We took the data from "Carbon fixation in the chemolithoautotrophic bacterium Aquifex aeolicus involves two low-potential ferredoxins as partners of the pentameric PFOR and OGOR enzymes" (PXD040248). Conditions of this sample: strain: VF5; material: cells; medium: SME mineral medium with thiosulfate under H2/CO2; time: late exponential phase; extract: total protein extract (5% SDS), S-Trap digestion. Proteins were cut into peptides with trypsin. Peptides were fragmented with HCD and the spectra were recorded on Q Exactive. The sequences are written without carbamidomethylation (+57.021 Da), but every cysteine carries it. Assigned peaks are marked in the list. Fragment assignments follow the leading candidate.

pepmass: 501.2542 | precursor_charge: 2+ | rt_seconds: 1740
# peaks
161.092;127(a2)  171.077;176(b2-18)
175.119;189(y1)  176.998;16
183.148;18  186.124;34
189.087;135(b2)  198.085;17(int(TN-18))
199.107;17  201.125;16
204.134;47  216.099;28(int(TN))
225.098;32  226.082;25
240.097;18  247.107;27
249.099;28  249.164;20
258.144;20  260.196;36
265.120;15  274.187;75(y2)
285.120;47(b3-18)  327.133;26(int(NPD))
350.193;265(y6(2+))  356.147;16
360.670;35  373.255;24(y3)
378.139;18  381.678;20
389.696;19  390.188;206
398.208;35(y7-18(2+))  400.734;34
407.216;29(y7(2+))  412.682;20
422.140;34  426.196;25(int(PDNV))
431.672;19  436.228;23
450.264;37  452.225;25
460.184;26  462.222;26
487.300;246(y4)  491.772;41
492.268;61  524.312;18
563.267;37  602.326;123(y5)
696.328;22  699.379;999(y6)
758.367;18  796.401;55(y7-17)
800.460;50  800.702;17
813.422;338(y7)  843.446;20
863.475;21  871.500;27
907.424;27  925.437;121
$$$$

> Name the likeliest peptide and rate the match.
STNPDNVVR
Estimated confidence: high, 99%

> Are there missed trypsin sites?
None present.